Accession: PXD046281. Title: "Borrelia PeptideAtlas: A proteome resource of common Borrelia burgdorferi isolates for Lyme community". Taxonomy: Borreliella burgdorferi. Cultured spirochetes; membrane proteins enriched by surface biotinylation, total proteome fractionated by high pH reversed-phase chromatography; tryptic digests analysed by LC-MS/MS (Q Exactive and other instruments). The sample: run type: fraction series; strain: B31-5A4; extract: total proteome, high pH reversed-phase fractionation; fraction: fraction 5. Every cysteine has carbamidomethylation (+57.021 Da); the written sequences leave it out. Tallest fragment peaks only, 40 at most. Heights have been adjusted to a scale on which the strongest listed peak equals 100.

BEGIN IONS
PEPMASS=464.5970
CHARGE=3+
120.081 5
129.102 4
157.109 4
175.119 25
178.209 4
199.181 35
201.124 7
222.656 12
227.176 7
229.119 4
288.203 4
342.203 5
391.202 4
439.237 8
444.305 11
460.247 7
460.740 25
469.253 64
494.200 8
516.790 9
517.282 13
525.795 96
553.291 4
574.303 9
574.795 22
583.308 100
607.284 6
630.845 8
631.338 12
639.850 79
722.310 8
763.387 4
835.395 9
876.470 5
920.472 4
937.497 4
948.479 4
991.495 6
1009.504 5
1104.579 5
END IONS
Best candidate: LIKPN[Deamidated]KN[Deamidated]T[Phospho]IIR 85%
Molecular formula: C59H107N16O20P
Mass error: +7.6 ppm
Bond coverage: 5 of 10
Residues whose order the peaks leave open: K3-T8
Assigned peaks:
ion	m/z
y1-H2O	157.109
y1	175.119
a2	199.181
b2	227.176
y2	288.203
y9-H2O 2+	574.303
y9-NH3 2+	574.795
y9 2+	583.308
y10-H2O 2+	630.845
y10-NH3 2+	631.338
y10 2+	639.850
b8	991.495
b9	1104.579